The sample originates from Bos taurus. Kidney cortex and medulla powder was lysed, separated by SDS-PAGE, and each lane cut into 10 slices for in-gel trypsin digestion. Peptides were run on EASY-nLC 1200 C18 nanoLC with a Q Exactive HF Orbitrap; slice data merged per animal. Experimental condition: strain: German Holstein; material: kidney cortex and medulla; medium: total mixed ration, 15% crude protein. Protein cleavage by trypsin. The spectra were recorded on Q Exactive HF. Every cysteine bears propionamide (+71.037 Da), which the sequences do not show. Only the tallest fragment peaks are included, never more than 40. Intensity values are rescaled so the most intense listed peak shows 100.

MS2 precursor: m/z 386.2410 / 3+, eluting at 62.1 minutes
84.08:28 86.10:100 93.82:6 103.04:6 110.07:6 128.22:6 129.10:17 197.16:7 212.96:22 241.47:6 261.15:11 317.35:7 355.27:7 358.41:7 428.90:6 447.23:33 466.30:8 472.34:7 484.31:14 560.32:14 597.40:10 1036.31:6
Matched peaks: 261.15 (y2 +NK), 447.23 (y3 +W), 560.32 (y4 +L), 355.27 (b3 +KLL), 484.31 (b4 +E), 597.40 (b5 +L), 129.10 (y1-H2O), 466.30 (b4-H2O), 84.08 (imm(K-NH3)), 86.10 (imm(L/I))
Possible identities:
- KLLELLWNK [0.99]
Calculated monoisotopic mass: 1155.7016 Da | Precursor mass error: -0.4 ppm | Explained intensity: 72% | Backbone bonds with an ion: 5 of 8 | Protein: COP9 signalosome complex subunit 5 (COPS5, A0AAA9T0R6) | Location: 236-244 | Neutral mass: 1155.701 Da | Order taken from the database: K1-L3, N8-K9